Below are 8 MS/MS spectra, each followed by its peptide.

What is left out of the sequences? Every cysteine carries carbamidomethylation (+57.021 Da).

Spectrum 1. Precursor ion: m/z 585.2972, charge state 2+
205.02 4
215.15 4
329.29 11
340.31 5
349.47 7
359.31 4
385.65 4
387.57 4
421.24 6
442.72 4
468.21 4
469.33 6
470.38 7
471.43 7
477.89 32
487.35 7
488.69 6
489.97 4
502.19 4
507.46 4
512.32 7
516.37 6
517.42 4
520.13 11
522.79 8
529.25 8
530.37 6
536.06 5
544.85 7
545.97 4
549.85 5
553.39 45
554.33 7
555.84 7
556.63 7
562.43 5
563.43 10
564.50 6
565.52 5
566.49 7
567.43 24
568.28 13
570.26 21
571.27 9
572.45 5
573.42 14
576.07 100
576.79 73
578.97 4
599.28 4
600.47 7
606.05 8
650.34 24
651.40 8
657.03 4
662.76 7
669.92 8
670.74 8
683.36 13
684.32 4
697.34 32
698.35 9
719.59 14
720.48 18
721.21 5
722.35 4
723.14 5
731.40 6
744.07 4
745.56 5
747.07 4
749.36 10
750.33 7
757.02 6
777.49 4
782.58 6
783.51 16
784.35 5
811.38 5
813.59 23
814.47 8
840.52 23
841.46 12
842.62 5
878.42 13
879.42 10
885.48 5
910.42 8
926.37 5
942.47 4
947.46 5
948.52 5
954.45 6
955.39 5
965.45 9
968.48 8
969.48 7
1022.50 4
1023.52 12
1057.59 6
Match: M[Oxidation]GSEVYQVLK [confident]
Chemical formula: C51H84N12O17S
Explained intensity: 24%
Protein's organism: Ceratopteris richardii
Fragment matches: b2 at 205.02, y3 at 359.31, y4 at 487.35, b5-H2O at 502.19, b5 at 520.13, prec-H2O^2+ at 576.07, y5 at 650.34, y5 isotope at 651.40, b6 at 683.36, b6 isotope at 684.32, y6 at 749.36, b7 at 811.38, y7 at 878.42, b8 at 910.42, y8-H2O at 947.46, y8 at 965.45, y9 at 1022.50, b9 at 1023.52

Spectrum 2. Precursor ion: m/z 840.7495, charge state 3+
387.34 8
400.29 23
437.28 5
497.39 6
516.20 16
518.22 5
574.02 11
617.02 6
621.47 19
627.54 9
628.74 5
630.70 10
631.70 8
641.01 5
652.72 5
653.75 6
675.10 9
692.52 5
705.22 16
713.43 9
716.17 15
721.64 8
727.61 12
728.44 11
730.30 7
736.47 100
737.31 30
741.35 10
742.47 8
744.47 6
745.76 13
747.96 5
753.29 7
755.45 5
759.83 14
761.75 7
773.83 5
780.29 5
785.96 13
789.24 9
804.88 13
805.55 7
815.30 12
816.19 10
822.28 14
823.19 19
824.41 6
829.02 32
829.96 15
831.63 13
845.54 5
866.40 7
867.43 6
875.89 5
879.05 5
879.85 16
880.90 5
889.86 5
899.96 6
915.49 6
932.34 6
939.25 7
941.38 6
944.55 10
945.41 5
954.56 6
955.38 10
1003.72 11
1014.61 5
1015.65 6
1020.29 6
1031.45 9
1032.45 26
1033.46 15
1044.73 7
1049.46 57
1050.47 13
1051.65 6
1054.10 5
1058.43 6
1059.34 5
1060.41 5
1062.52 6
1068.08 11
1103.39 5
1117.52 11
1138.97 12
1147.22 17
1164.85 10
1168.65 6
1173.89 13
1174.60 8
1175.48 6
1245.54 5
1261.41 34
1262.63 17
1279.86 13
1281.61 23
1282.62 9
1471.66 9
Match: QVGNLVHDSVPISDDEANNEVIR [confident]
Chemical formula: C105H170N32O40
Explained intensity: 44%
Protein's organism: Ceratopteris richardii
Fragment matches: y3 at 387.34, y4 at 516.20, b11^2+ at 574.02, b12-H2O^2+ at 621.47, b7-H2O at 730.30, y13^2+ at 736.47, y6 at 744.47, y14^2+ at 785.96, b15^2+ at 789.24, y7 at 815.30, y15^2+ at 829.02, b17-H2O^2+ at 879.85, b9-H2O at 932.34, y8 at 944.55, y8 isotope at 945.41, y17^2+ at 955.38, b10-H2O at 1031.45, b10-NH3 at 1032.45, b10-NH3 isotope at 1033.46, b10 at 1049.46, b10 isotope at 1050.47, b21^2+ at 1117.52, y21^2+ at 1147.22, b22^2+ at 1173.89, y10 at 1174.60, y10 isotope at 1175.48, y11 at 1261.41, y13 at 1471.66

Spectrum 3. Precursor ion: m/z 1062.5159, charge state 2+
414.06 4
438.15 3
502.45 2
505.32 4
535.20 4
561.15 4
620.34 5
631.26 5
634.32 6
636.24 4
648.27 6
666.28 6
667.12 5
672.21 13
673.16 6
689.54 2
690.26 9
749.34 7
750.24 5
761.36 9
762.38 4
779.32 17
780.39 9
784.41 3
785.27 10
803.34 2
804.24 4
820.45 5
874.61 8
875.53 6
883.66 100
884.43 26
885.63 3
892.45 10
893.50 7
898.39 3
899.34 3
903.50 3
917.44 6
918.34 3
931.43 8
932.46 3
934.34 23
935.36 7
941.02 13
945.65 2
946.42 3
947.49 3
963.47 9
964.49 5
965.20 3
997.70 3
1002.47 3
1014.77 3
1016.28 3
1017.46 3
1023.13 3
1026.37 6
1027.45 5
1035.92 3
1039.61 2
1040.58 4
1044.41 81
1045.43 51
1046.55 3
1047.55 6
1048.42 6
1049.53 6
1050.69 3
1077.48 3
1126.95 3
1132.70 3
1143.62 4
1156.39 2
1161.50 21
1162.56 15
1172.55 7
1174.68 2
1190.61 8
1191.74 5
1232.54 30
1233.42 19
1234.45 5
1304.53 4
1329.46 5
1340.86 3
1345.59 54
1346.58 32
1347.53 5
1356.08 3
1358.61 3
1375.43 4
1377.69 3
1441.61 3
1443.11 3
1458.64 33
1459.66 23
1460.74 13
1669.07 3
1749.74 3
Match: ENDPPIILANINADEESNR [confident]
Chemical formula: C88H142N26O35
Explained intensity: 55%
Protein's organism: Ceratopteris richardii
Fragment matches: b4-H2O at 438.15, y4 at 505.32, b5-H2O at 535.20, y5 at 634.32, b6-H2O at 648.27, b6 at 666.28, y6 at 749.34, y6 isotope at 750.24, b7-H2O at 761.36, b7 at 779.32, b7 isotope at 780.39, y7-NH3 at 803.34, y7 at 820.45, y16^2+ at 883.66, b8 at 892.45, b8 isotope at 893.50, y8 at 934.34, y8 isotope at 935.36, y17^2+ at 941.02, b9-NH3 at 946.42, b9 at 963.47, b9 isotope at 964.49, b10 at 1077.48, y10 at 1161.50, y10 isotope at 1162.56, b11-H2O at 1172.55, b11 at 1190.61, b11 isotope at 1191.74, y11 at 1232.54, y11 isotope at 1233.42, y12 at 1345.59, y12 isotope at 1346.58, b13-NH3 at 1358.61, y13-NH3 at 1441.61, y13 at 1458.64, y13 isotope at 1459.66

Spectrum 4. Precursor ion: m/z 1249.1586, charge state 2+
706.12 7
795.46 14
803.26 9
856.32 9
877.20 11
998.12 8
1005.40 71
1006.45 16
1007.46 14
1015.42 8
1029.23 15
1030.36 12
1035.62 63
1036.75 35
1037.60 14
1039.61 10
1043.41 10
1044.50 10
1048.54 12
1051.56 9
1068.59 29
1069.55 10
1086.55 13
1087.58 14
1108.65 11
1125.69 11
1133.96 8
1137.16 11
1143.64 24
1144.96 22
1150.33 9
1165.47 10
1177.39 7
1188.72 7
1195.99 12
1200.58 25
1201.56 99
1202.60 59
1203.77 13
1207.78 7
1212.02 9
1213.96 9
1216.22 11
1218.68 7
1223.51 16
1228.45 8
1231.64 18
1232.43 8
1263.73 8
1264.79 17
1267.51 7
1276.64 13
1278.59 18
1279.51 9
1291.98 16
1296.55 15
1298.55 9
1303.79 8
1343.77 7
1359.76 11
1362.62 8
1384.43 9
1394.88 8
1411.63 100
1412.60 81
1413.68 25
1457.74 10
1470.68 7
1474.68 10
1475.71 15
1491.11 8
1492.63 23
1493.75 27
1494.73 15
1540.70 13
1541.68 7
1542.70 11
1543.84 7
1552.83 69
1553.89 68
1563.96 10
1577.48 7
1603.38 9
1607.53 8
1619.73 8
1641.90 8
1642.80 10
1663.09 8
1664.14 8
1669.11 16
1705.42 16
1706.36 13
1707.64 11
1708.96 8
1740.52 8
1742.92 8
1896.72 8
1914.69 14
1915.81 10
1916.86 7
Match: VISLGIGDTTEPIPVPITSAMEEK [fairly confident]
Chemical formula: C110H185N25O38S
Explained intensity: 40%
Protein's organism: Ceratopteris richardii
Fragment matches: b9 at 856.32, y9 at 1005.40, y9 isotope at 1006.45, b11-H2O at 1068.59, b11-H2O isotope at 1069.55, b11 at 1086.55, b12-H2O at 1165.47, y11 at 1201.56, y11 isotope at 1202.60, b13-H2O at 1278.59, b13-H2O isotope at 1279.51, b13 at 1296.55, y13 at 1411.63, y13 isotope at 1412.60, b15-H2O at 1474.68, b15 at 1492.63, b15 isotope at 1493.75, y14 at 1540.70, y14 isotope at 1541.68, y15 at 1641.90, y15 isotope at 1642.80, y16 at 1742.92, y18-H2O at 1896.72, y18 at 1914.69, y18 isotope at 1915.81

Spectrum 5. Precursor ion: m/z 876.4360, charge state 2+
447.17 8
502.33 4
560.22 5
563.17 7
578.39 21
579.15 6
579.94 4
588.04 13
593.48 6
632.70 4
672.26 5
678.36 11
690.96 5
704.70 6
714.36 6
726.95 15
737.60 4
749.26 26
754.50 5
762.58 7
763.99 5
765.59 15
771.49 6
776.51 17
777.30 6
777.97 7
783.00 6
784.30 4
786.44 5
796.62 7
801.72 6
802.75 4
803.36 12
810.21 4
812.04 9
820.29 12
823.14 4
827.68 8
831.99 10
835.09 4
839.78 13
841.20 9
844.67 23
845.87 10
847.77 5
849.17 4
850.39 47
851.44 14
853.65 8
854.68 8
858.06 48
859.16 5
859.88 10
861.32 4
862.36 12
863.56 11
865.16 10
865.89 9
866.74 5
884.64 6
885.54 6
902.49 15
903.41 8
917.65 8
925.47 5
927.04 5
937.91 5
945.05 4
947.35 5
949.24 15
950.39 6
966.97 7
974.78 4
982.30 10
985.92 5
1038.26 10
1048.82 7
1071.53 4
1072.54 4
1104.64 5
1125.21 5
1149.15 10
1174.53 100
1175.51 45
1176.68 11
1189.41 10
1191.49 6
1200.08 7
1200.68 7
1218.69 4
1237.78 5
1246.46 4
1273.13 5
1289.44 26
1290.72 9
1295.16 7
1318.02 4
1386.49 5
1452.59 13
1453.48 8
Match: ISVYDPQVTADQIM[Oxidation]R [confident]
Chemical formula: C75H122N20O26S
Explained intensity: 43%
Protein's organism: Ceratopteris richardii
Fragment matches: b5-H2O at 560.22, y4 at 563.17, b5 at 578.39, y10^2+ at 588.04, y5 at 678.36, y12^2+ at 726.95, y6 at 749.26, y13^2+ at 776.51, b7-NH3 at 786.44, b7 at 803.36, y7 at 850.39, y7 isotope at 851.44, b8 at 902.49, b8 isotope at 903.41, y8 at 949.24, y8 isotope at 950.39, y10 at 1174.53, y10 isotope at 1175.51, b11 at 1189.41, y11 at 1289.44, y12 at 1452.59, y12 isotope at 1453.48

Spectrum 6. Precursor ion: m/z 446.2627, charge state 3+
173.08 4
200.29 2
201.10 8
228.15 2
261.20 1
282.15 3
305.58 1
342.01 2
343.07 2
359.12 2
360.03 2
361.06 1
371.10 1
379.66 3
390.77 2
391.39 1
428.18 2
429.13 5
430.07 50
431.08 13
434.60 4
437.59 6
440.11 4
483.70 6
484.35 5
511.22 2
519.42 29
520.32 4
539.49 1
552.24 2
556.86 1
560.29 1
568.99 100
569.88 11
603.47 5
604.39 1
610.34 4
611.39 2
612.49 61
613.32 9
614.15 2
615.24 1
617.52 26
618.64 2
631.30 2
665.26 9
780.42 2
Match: LSVAWGIVNHLK [confident]
Chemical formula: C63H101N17O15
Explained intensity: 55%
Protein's organism: Ceratopteris richardii
Fragment matches: a2 at 173.08, b2 at 201.10, b3-H2O at 282.15, y8^2+ at 483.70, y4 at 511.22, y9^2+ at 519.42, y10^2+ at 568.99, y11-H2O^2+ at 603.47, y5 at 610.34, y5 isotope at 611.39, y11^2+ at 612.49, y7 at 780.42

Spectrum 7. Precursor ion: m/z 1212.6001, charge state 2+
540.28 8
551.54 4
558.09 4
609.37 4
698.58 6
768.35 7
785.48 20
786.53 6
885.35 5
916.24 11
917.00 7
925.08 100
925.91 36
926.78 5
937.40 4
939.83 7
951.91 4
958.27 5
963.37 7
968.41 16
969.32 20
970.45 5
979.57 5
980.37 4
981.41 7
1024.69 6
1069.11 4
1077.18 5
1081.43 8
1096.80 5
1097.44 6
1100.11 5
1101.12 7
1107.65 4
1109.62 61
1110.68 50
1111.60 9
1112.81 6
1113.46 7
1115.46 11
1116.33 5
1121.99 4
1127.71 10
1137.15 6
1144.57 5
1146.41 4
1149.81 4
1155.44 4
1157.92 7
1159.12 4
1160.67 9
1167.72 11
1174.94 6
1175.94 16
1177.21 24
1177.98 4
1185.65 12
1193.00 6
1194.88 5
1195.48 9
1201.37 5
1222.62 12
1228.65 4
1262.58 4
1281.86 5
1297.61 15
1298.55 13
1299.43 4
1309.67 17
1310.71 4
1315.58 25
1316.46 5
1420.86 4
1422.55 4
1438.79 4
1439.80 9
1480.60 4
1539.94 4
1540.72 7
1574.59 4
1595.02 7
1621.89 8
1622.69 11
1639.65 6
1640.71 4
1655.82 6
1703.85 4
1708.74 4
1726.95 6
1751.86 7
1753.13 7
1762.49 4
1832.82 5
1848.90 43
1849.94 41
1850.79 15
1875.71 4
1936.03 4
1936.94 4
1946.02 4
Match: SLSNSSPPDTESLPNLSFYIQK [confident]
Chemical formula: C107H166N26O38
Explained intensity: 51%
Protein's organism: Ceratopteris richardii
Fragment matches: y6-NH3 at 768.35, y6 at 785.48, y6 isotope at 786.53, b9 at 885.35, y16^2+ at 925.08, b10-H2O at 968.41, b10-NH3 at 969.32, b10-NH3 isotope at 970.45, y19^2+ at 1069.11, b11-H2O at 1097.44, y9 at 1109.62, y9 isotope at 1110.68, b11 at 1115.46, b11 isotope at 1116.33, y10 at 1222.62, b13-H2O at 1297.61, y11 at 1309.67, y11 isotope at 1310.71, b13 at 1315.58, b13 isotope at 1316.46, y12 at 1438.79, b16-NH3 at 1622.69, b17-H2O at 1708.74, y15 at 1751.86, y16 at 1848.90, y16 isotope at 1849.94, y17 at 1936.03, y17 isotope at 1936.94

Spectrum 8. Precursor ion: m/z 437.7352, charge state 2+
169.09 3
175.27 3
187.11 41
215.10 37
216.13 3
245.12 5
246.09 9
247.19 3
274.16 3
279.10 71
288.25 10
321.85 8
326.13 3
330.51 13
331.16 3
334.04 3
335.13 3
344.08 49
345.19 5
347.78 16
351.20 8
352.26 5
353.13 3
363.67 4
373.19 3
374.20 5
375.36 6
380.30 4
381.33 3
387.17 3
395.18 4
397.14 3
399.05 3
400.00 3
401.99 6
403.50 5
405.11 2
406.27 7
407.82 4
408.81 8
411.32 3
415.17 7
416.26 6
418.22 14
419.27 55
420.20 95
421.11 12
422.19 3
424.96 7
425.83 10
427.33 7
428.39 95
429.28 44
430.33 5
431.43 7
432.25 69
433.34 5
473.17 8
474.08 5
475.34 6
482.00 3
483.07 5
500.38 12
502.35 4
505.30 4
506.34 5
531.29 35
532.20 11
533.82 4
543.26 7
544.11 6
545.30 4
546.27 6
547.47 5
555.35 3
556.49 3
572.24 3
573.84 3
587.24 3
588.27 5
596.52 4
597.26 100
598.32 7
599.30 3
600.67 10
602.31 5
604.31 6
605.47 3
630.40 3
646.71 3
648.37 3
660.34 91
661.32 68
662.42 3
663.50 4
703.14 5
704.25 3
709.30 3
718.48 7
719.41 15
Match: DVEVGSIR [confident]
Chemical formula: C36H63N11O14
Explained intensity: 35%
Fragment matches: a2 at 187.11, b2 at 215.10, y2 at 288.25, y6-H2O^2+ at 321.85, b3-H2O at 326.13, b3 at 344.08, prec-H2O^2+ at 428.39, y4 at 432.25, y4 isotope at 433.34, y5 at 531.29, y5 isotope at 532.20, b6 at 587.24, y6 at 660.34

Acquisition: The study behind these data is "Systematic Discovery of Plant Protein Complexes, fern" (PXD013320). Sample from Ceratopteris richardii. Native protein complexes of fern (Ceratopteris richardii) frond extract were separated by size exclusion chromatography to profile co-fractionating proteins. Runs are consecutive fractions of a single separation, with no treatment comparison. Frozen fronds powdered, extracted in Tris/NaCl/NP40 buffer, fractionated by SEC (BioSep SEC-s4000), SP3 bead digestion with trypsin, C18 desalting, Orbitrap Fusion data-dependent CID, 75 min gradient. Proteins were cut into peptides with trypsin. Recorded on Orbitrap Fusion. The fragment scans are low resolution (about ±0.5 m/z).